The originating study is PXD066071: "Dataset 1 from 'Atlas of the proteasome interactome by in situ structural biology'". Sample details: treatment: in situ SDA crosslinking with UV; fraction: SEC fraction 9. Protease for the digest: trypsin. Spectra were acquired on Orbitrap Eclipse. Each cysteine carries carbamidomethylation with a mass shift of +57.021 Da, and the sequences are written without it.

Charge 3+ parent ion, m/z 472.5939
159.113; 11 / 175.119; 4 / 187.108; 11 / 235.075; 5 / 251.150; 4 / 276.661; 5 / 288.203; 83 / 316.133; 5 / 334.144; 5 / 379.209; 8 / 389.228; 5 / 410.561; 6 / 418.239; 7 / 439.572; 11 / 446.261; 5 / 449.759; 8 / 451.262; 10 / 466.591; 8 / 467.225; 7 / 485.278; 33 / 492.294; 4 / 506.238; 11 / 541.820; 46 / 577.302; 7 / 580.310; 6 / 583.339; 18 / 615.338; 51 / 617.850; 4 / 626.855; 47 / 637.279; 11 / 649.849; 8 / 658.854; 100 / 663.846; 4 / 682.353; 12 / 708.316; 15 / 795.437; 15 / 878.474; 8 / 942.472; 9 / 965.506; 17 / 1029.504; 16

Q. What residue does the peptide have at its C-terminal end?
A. It is arginine (R).

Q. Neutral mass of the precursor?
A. 1414.760 Da, calculated as (m/z − 1.00728) × 3.

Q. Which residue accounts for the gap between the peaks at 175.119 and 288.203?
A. Observed 113.084, residue mass 113.084, matched to leucine or isoleucine (L/I).

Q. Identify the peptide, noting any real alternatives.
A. VSM(+15.99)IALERPDLR, 99%

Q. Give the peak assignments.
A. y_1 (175.119); y_2 (288.203); y_7^2+ (449.759); y_8^2+ (485.278); y_9^2+ (541.820); y_10^2+ (615.338); y_10^3+ (410.561); y_11^2+ (658.854); y_11^3+ (439.572); b_2 (187.108); b_3 (334.144); y_10-CH4SO^2+ (583.339); y_11-CH4SO^2+ (626.855); y_11-H2O^2+ (649.849); b_3-H2O (316.133); a_2 (159.113); p-CH4SO^3+ (451.262); p-H2O^3+ (466.591); int SM(+15.99) (235.075)